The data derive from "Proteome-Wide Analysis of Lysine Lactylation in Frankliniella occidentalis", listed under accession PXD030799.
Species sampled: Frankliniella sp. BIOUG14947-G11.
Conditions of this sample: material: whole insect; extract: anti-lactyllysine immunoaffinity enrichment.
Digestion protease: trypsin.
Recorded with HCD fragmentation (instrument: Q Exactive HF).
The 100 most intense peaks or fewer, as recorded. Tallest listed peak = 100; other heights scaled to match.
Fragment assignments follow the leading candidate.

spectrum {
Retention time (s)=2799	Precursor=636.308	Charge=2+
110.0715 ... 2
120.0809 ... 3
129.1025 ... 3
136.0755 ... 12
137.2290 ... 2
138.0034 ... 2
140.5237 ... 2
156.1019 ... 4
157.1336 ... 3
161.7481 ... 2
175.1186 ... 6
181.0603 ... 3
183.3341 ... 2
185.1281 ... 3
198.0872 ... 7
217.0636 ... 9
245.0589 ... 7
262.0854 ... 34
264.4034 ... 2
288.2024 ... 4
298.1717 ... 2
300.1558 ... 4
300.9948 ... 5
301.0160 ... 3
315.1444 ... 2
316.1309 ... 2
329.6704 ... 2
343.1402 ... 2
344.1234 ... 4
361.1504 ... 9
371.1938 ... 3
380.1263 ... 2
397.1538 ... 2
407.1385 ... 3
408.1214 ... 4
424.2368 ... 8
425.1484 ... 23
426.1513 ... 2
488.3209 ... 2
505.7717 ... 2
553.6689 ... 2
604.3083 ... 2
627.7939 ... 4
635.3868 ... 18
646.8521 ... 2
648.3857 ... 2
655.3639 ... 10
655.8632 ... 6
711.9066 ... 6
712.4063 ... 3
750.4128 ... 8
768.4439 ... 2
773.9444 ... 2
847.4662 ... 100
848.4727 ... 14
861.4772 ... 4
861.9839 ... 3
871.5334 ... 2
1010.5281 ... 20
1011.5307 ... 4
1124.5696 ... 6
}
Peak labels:
mz,ion
120.08,immonium F
136.08,immonium Y
175.12,y1
198.09,b2-CH4SO
245.06,b2-NH3
262.09,b2
288.20,y2
361.15,b3-CH4SO
397.15,a3
407.14,b3-H2O
408.12,b3-NH3
424.24,y6²⁺
425.15,b3
426.15,b3 13C
488.32,y3
505.77,y7²⁺
604.31,precursor-CH4SO²⁺
627.79,precursor-NH3²⁺
750.41,y5
847.47,y6
848.47,y6 13C
1010.53,y7
1011.53,y7 13C
1124.57,y8
Candidates:
- M[Oxidation]NYPDFK[Lactyl]LR: 90%
PTMs: oxidation on M1 and lactylation on K7
Chemical formula: C57H86N14O17S
Share of listed intensity explained: 69%
From protein: Myosin heavy chain, muscle isoform X5 (LOC113201709, A0A9C6XQK9)
Protein positions: 721-729
Observed mass: 1270.601 Da